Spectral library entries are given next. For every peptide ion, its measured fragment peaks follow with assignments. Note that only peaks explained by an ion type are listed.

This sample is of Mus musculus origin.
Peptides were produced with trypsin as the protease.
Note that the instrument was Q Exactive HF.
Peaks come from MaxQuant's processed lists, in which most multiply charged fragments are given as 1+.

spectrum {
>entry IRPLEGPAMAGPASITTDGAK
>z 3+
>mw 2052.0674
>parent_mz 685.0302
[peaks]
141.102  6 "internal-PA-CO"
147.113  9 "y(1)"
155.081  9 "internal-GP"
169.097  11 "internal-PA"
175.119  5 "b(3)-H2O++"
226.119  11 "internal-GPA"
253.165  4 "b(2)-NH3"
270.193  5 "b(2)"
275.171  8 "y(3)"
491.246  13 "y(5)"
592.294  37 "y(6)"
609.371  4 "b(5)"
666.393  23 "b(6)"
705.375  14 "y(7)"
763.446  9 "b(7)"
792.410  45 "y(8)"
834.483  100 "b(8)"
863.446  20 "y(9)"
960.500  98 "y(10)"
965.524  39 "b(9)"
1008.566  12 "a(10)"
1017.523  56 "y(11)"
1036.562  26 "b(10)"
1088.558  25 "y(12)"
1093.582  59 "b(11)"
1369.680  51 "y(15)-H2O"
}
Probability: 99%